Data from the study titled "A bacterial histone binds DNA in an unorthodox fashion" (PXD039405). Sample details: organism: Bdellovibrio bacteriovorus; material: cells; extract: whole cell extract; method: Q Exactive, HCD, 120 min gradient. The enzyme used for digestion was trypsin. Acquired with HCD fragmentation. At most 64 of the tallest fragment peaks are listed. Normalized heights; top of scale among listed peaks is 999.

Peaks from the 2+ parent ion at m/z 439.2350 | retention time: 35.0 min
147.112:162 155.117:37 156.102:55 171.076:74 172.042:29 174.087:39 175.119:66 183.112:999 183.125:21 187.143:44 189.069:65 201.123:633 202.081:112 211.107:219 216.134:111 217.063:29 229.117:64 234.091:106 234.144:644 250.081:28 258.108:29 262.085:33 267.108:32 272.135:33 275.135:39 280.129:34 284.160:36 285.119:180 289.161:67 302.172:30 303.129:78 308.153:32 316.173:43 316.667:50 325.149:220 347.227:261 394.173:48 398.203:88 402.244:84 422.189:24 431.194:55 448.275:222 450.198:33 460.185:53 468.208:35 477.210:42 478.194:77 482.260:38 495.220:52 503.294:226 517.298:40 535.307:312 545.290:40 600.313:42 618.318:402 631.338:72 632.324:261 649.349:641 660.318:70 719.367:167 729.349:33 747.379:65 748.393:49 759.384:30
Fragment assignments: y2 (234.144); y6 (649.349); a2 (201.123); y5 (535.307); y3 (347.227); y6-NH3 (632.324); y4 (448.275); b3-H2O (325.149); b2-H2O (211.107); int. NST-H2O (285.119); y1 (147.112); int. NS (202.081); y2-H2O (216.134); int. NST (303.129); y6-H2O (631.338); b2 (229.117); y6-NH3++ (316.667); y6-H2O++ (316.173); y5-H2O (517.298); int. NS-CO (174.087); int. STI-H2O (284.160); int. STI (302.172)
Hits: {"EVNSTISK": 0.99}
Modified residues: none
Chemical formula: C36H64N10O15
Theoretical neutral mass: 876.4553 Da
Error: +0.2 ppm
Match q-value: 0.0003
Protein match: Putative actin-binding protein (Bd0697, Q6MPZ1)
Position in protein: 89-96
Measured neutral mass: 876.455 Da
Order taken from the database: E1-V2
Probably mixed in: C[+57.0215]TDTLNR, 2+, precursor 440.20. Ions: y1 (175.119); b2 (262.085); y2 (289.161); y3 (402.244); y4 (503.294); y5 (618.318); y6 (719.367)